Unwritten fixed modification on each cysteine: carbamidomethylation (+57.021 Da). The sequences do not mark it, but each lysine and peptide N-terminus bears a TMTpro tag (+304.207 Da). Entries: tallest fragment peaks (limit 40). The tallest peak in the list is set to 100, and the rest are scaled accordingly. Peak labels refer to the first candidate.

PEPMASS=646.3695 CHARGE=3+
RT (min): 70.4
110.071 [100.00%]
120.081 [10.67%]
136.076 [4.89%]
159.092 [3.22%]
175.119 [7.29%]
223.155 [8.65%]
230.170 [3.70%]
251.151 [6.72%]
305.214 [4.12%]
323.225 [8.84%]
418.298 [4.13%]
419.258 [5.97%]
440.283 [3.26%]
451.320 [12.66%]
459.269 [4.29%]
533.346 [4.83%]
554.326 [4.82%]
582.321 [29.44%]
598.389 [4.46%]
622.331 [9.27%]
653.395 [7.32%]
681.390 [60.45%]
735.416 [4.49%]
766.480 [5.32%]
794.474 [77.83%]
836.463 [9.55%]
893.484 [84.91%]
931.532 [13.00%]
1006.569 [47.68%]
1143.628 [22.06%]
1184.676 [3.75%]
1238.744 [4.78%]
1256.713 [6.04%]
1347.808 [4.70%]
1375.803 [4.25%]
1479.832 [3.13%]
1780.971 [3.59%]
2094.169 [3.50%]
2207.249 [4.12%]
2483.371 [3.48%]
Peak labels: 175.119 y1+ +R, 459.269 y4+ +GNL, 622.331 y5+ +Y, 735.416 y6+ +I, 836.463 y7+ +T, 893.484 y8+ +G, 1006.569 y9+ +I, 1143.628 y10+ +H, 1256.713 y11+ +L, 419.258 b2+ +GG, 582.321 b3+ +Y, 681.390 b4+ +V, 794.474 b5+ +L, 931.532 b6+ +H, 1184.676 b9-H2O+, 554.326 a3+, 653.395 a4+, 766.480 a5+, 223.155 int(LH-CO), 251.151 int(LH), 110.071 immonium H, 136.076 immonium Y, 305.214 intact tag
Match: GGYVLHIGTIYGNLR
Reliability: 0.99
Chemical formula: C83[13C]7H142N22[15N]2O23
Calculated mass: 1936.0855 Da
Precursor error: +0.6 ppm
Protein's organism: Rattus norvegicus
Order not fixed by the main ion series: G1-G2, G12-L14

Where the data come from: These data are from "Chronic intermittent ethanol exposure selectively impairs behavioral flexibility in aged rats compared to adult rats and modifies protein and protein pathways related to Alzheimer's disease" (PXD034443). organism=Rattus norvegicus. Recorded for this sample: material: hippocampus; time: young adult (8 weeks old at start); tmt mix: ethanol gavage and water gavage rats; fraction: 18. The proteins were cleaved with trypsin. These spectra were measured on Q Exactive HF.